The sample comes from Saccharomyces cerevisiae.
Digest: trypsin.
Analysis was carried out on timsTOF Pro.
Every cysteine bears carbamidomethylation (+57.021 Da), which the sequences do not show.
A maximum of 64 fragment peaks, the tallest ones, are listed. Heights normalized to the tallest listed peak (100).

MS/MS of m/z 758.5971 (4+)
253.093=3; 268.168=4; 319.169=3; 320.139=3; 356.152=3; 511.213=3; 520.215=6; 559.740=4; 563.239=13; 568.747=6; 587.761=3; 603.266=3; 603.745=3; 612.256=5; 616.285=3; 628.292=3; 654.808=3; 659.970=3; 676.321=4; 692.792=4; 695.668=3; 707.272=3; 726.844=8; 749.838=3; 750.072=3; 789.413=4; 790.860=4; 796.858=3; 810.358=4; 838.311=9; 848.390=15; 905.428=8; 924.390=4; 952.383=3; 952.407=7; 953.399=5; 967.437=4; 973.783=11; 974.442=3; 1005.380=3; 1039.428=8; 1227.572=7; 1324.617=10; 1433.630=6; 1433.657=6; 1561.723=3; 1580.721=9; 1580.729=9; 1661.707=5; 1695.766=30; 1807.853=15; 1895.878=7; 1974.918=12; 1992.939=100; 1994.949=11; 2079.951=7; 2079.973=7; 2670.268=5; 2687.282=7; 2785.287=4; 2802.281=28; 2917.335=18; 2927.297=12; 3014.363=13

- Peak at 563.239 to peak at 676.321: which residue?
  With a residue mass of 113.084, leucine or isoleucine (L/I) matches the gap of 113.082.

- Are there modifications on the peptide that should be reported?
  None to report.

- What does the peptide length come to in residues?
  Residue count: 26.

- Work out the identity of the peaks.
  y3	319.169
y5	563.239
y6	676.321
y7	789.413
y10	1227.572
y11	1324.617
y12 2+	726.844
y14	1695.766
y14 2+	848.390
y16	1895.878
y17	1992.939
y18	2079.973
y23	2687.282
y24	2802.281
y25	2917.335
b8	952.407
b9	1039.428
b9 2+	520.215
b10 2+	568.747
b11 2+	612.256
y17-H2O	1974.918
y23-NH3	2670.268
y24-NH3	2785.287
b6-NH3	707.272
b9-H2O 2+	511.213
b10-H2O 2+	559.740
b11-H2O 2+	603.266
b11-NH3 2+	603.745
b13-NH3	1433.630
int. HD	253.093

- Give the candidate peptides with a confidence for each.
  NDDELHDISPSLNEQPHWDLIEDGSR [very high]